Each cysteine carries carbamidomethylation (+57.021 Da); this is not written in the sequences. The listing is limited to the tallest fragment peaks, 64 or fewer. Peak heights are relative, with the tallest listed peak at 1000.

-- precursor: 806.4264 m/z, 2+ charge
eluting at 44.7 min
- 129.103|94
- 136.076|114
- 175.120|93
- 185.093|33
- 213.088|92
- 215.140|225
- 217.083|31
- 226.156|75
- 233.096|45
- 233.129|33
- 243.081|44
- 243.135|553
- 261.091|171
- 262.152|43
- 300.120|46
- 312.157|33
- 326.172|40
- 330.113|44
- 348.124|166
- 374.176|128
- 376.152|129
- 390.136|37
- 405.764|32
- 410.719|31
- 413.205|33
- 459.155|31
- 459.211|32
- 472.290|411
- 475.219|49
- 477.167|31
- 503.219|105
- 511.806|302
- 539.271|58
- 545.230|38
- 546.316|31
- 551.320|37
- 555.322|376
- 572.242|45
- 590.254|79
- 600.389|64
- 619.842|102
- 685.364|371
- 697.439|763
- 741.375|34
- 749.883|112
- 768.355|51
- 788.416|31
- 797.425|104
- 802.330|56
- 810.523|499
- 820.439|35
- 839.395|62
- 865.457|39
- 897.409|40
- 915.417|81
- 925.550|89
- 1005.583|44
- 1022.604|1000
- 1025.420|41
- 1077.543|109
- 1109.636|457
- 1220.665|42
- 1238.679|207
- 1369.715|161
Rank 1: LQ[Deamidated]MESPDLPKPLSR, confident
Molecular formula: C70H118N18O23S; Calculated monoisotopic mass: 1610.8338 Da; Mass error: +2.8 ppm; Observed mass: 1610.838 Da; Residues the ladder does not order: P11-L12
Peak identities: 1022.604 [y(9)], 697.439 [y(6)], 243.135 [b(2)], 810.523 [y(7)], 1109.636 [y(10)], 472.290 [y(4)], 555.322 [y(10)++], 685.364 [y(12)++], 511.806 [y(9)++], 215.140 [a(2)], 1238.679 [y(11)], 261.091 [internal Q[Deamidated]M], 348.124 [internal MES], 1369.715 [y(12)], 374.176 [b(3)], 749.883 [y(13)++], 503.219 [b(4)], 797.425 [precursor-H2O++], 619.842 [y(11)++], 175.120 [y(1)], 213.088 [internal PD], 925.550 [y(8)], 915.417 [b(8)], 590.254 [b(5)], 226.156 [internal PK], 600.389 [y(5)], 802.330 [b(7)], 300.120 [internal SPD], 572.242 [b(5)-H2O], 233.096 [internal Q[Deamidated]M-CO], 330.113 [internal MES-H2O], 1005.583 [y(9)-NH3], 262.152 [y(2)], 1220.665 [y(11)-H2O], 326.172 [internal PDL], 897.409 [b(8)-H2O], 390.136 [internal Q[Deamidated]ME], 551.320 [internal PDLPK], 741.375 [y(13)-NH3++], 413.205 [internal SPDL], 185.093 [internal SP], 405.764 [y(7)++], 546.316 [y(10)-H2O++], 217.083 [internal ES], 477.167 [internal Q[Deamidated]MES]

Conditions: The biological material was derived from Homo sapiens. Peptides were generated by digestion with trypsin. MS/MS fragmentation: HCD.